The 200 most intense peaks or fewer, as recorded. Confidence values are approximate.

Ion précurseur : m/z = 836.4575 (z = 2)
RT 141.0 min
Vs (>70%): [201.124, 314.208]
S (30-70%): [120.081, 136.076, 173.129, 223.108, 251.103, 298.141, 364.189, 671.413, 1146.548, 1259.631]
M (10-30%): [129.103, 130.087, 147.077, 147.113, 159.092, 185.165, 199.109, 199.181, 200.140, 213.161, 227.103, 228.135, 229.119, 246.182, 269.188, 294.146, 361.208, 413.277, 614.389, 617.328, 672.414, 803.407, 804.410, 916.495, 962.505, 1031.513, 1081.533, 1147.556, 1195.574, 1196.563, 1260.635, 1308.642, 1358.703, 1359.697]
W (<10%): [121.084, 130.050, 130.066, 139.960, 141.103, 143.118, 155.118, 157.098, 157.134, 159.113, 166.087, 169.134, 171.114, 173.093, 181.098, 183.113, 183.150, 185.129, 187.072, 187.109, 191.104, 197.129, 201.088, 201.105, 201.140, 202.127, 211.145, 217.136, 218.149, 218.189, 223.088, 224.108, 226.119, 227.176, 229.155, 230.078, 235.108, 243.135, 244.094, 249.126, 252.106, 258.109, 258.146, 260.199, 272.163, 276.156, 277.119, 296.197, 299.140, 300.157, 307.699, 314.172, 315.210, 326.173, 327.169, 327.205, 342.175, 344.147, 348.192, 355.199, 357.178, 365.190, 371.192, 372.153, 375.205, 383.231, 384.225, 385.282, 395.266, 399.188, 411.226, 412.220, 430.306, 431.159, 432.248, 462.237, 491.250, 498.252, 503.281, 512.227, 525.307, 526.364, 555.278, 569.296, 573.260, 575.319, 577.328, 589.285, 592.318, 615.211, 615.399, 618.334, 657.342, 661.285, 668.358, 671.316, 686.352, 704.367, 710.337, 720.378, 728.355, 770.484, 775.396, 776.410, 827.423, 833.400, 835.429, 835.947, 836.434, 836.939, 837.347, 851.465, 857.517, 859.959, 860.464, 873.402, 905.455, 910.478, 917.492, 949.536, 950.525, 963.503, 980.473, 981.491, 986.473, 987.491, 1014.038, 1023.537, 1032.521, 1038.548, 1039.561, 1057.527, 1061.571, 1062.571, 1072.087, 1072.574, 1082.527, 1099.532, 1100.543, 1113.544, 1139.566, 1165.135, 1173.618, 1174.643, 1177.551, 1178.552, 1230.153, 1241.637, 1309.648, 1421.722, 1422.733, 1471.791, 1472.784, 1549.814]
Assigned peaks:
147.113 → y1
246.182 → y2
361.208 → y3
432.248 → y4
503.281 → y5
617.328 → y6
803.407 → y7
916.495 → y8
1031.513 → y9
1146.548 → y10
1259.631 → y11
1358.703 → y12
1471.791 → y13
201.124 → b2
314.208 → b3
413.277 → b4
526.364 → b5
129.103 → y1-18
130.087 → y1-17
229.155 → y2-17
183.113 → b2-18
296.197 → b3-18
395.266 → b4-18
173.129 → a2
385.282 → a4
258.109 → internal AAD
344.147 → internal LDD
357.178 → internal AADV
372.153 → internal NAAD
159.092 → W immonium
202.127 → b2 13C
315.210 → b3 13C
618.334 → y6 13C
804.410 → y7 13C
917.492 → y8 13C
1032.521 → y9 13C
1147.556 → y10 13C
1260.635 → y11 13C
1359.697 → y12 13C
1472.784 → y13 13C
Possible sequences:
- SLLVLDDLWNAADVK [0.99]
Mods: none; Theoretical neutral mass: 1670.8879 Da; Share of listed intensity explained: 39%; Protein's organism: Nematostella vectensis; Precursor neutral mass: 1670.900 Da; Stretches of unproven order: S1-L2

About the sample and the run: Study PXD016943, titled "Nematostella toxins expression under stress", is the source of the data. Source organism: Nematostella vectensis. The sample: material: whole polyps (3 females pooled); strain: North Carolina population; treatment: control (20 °C, normal conditions). Protein cleavage by trypsin. The mass spectrometer used was Q Exactive, with HCD as the fragmentation method.